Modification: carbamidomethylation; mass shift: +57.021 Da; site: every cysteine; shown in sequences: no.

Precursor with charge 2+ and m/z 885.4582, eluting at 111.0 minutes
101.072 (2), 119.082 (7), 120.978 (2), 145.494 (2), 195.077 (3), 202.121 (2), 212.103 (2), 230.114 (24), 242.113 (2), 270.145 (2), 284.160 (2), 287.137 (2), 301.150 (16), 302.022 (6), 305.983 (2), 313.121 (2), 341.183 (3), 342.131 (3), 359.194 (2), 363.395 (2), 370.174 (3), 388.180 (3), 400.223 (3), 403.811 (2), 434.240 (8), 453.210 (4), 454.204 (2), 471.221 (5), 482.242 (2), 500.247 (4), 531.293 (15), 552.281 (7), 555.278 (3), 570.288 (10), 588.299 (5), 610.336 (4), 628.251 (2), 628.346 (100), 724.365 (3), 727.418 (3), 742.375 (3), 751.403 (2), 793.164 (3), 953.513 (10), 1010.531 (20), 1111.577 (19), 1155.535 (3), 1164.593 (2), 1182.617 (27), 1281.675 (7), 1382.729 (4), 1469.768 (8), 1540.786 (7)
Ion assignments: imm. Q = 101.072, a2 = 202.121, b2-H2O = 212.103, b2 = 230.114, internal QAS = 287.137, b3 = 301.150, internal ASTV = 359.194, b4-H2O = 370.174, b4 = 388.180, y3 = 434.240, b5-H2O = 471.221, internal PPPW[Trp->Kynurenin] = 482.242, y4 = 531.293, b6-H2O = 570.288, b6 = 588.299, y5 = 628.346, y6 = 727.418, b8-H2O = 742.375, y8 = 953.513, y9 = 1010.531, y10 = 1111.577, y11-H2O = 1164.593, y11 = 1182.617, y12 = 1281.675, y13 = 1382.729, y14 = 1469.768, y15 = 1540.786
Shortlist:
1) TQASTVATGPEVPPPW[Trp->Kynurenin]K | 90%
Mods: oxidation to kynurenine on W16
Elemental formula: C79H124N20O26
Theoretical neutral mass: 1768.8996 Da
Precursor mass error: +1.3 ppm
Intensity explained: 80%
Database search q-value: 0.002
Observed mass: 1768.902 Da
Order not shown by the fragments: T1-Q2, P10-E11, P15-K17

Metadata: Organism of origin: Homo sapiens. Cleavage enzyme: trypsin. Peptides were fragmented with HCD.